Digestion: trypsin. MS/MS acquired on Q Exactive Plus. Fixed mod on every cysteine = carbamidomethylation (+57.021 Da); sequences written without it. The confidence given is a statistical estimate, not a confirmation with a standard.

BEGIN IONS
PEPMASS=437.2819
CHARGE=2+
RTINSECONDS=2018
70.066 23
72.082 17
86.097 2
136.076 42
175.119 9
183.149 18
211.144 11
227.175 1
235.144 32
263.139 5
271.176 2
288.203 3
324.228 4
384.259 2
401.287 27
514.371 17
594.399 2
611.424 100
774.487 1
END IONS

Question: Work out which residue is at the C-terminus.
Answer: Arginine (R).

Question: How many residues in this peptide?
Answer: Residues: 7.

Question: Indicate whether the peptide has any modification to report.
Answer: No, none to report.

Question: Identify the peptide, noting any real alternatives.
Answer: VYPIILR
Estimated confidence: 99%

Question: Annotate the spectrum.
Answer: y5+ 611.424, imm Y 136.076, a2+ 235.144, y3+ 401.287, imm P 70.066, int(PI-CO) 183.149, imm V 72.082, y4+ 514.371, int(PI) 211.144, y1+ 175.119, b2+ 263.139, int(PII) 324.228, y2+ 288.203, y5-NH3+ 594.399, y2-NH3+ 271.176, y3-NH3+ 384.259, imm L/I 86.097, y6+ 774.487, int(II) 227.175

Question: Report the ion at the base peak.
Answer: The ion y5+ gives the peak at m/z 611.424; it corresponds to the last 5 residues (PIILR), charge 1+.